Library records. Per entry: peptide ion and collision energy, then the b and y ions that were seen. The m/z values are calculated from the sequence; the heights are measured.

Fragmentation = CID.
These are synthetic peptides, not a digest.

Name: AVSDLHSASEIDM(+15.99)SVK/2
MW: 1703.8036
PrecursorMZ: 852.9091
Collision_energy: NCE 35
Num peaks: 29
333.213 3 y3
373.172 6 b4
480.249 25 y4
486.256 9 b5
595.276 31 y5
610.285 22 y11(2+)
623.315 50 b6
666.827 34 y12(2+)
686.806 6 b13(2+)
708.360 16 y6
710.347 28 b7
724.340 16 y13(2+)
730.322 3 b14(2+)
767.856 56 y14(2+)
779.856 6 b15(2+)
781.384 31 b8
817.391 9 y15(2+)
837.402 12 y7
868.416 6 b9
924.434 41 y8
995.471 47 y9
997.458 16 b10
1082.503 100 y10
1110.543 25 b11
1219.562 56 y11
1225.570 34 b12
1332.646 6 y12
1372.605 6 b13
1558.705 6 b15

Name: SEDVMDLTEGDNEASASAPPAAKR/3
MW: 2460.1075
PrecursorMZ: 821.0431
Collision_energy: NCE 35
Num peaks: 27
320.200 3 y6(2+)
332.109 11 b3
355.719 1 y7(2+)
431.177 9 b4
478.270 1 y10(2+)
542.341 2 y5
562.218 7 b5
635.331 7 y13(2+)
639.394 7 y6
677.245 7 b6
692.844 8 y14(2+)
710.431 2 y7
721.355 52 y15(2+)
785.876 46 y16(2+)
790.329 14 b7
797.463 4 y8
836.400 64 y17(2+)
891.376 7 b8
892.942 34 y18(2+)
950.456 75 y19(2+)
955.532 2 y10
1015.976 100 y20(2+)
1020.419 5 b9
1065.510 15 y21(2+)
1077.440 1 b10
1123.024 38 y22(2+)
1269.655 1 y13

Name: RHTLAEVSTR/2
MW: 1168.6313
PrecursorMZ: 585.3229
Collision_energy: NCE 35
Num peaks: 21
175.119 16 y1
276.167 5 y2
294.167 5 b2
354.693 7 b6(2+)
363.199 5 y3
404.227 7 b7(2+)
438.743 11 y8(2+)
462.267 91 y4
498.267 32 b9(2+)
507.272 18 y9(2+)
508.299 9 b4
579.336 11 b5
591.310 5 y5
662.347 7 y6
708.379 86 b6
775.431 16 y7
807.447 30 b7
876.479 48 y8
894.479 14 b8
995.527 66 b9
1013.537 100 y9

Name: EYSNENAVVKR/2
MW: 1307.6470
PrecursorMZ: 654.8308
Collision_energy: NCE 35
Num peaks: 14
303.214 29 y2
402.282 50 y3
465.262 14 y8(2+)
501.351 36 y4
508.778 100 y9(2+)
572.388 29 y5
590.309 64 y10(2+)
623.231 14 b5
686.431 71 y6
815.473 36 y7
907.379 7 b8
929.516 29 y8
1006.448 7 b9
1016.548 50 y9

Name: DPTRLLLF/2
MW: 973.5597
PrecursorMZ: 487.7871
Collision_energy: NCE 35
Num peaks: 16
166.086 44 y1
213.087 3 b2
279.170 67 y2
314.135 2 b3
348.706 5 b6(2+)
381.747 2 y6(2+)
392.254 6 y3
405.248 100 b7(2+)
430.274 8 y7(2+)
470.236 25 b4
505.338 3 y4
583.320 9 b5
661.440 3 y5
696.404 99 b6
762.487 4 y6
809.488 88 b7